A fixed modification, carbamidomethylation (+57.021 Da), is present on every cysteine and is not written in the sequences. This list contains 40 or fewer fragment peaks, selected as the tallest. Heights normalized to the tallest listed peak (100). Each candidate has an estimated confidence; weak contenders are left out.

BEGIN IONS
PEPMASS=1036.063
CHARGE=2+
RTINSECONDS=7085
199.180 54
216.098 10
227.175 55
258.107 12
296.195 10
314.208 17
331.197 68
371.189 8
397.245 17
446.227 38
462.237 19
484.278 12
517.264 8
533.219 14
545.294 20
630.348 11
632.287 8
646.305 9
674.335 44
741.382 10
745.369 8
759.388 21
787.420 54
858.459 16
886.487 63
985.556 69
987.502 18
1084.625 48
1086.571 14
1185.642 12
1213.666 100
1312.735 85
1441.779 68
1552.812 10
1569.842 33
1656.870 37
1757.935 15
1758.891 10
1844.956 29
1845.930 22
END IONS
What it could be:
- ILSTSQEVEVVVLEVDPSK: 99%
Modifications: none
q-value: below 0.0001
Neutral mass: 2070.111 Da
Peaks accounted for:
a2: 199.180
SQ internal: 216.098
b2: 227.175
QE internal: 258.107
b3-H2O: 296.195
b3: 314.208
y3: 331.197
b4-H2O: 397.245
y4: 446.227
b5-H2O: 484.278
y5: 545.294
b6: 630.348
y6: 674.335
b7-H2O: 741.382
b7: 759.388
y7: 787.420
b8: 858.459
y8: 886.487
y9: 985.556
b9: 987.502
y10: 1084.625
b10: 1086.571
b11: 1185.642
y11: 1213.666
y12: 1312.735
y13: 1441.779
y14-NH3: 1552.812
y14: 1569.842
y15: 1656.870
y17: 1844.956

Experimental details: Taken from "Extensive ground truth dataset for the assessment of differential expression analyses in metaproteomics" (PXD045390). Peptides were produced with trypsin as the protease. Instrument and fragmentation method: Orbitrap Exploris 480, HCD.